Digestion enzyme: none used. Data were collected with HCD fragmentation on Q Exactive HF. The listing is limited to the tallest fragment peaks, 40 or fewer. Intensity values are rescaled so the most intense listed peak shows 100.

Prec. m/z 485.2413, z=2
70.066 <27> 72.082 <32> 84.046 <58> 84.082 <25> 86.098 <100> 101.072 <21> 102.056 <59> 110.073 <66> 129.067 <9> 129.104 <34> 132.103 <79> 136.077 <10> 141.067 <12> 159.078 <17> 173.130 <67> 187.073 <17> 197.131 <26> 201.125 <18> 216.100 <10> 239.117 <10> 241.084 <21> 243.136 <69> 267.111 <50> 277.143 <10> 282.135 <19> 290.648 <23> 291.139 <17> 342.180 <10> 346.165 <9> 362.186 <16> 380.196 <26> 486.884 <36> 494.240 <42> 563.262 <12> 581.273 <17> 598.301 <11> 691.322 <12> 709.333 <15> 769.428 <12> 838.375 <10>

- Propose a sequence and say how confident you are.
  HEINSQEL
Match confidence: 99%
Runners-up: none

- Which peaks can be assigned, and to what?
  [(132.103, "y1"), (267.111, "b2"), (380.196, "b3"), (494.240, "b4"), (581.273, "b5"), (291.139, "b5^2"), (709.333, "b6"), (838.375, "b7"), (243.136, "y2-18"), (362.186, "b3-18"), (563.262, "b5-18"), (282.135, "b5-18^2"), (691.322, "b6-18"), (346.165, "b6-18^2"), (239.117, "a2"), (216.100, "internal SQ"), (84.046, "imm E-18"), (86.098, "imm L/I"), (101.072, "imm Q"), (102.056, "imm E"), (110.073, "imm H")]

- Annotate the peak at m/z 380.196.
  It is b3 at m/z 380.196: the first 3 residues (HEI), charge 1+.

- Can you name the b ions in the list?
  b2, b3, b4, b5, b6 and b7.

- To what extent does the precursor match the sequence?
  Theoretical m/z 485.2354; mass error +12.1 ppm.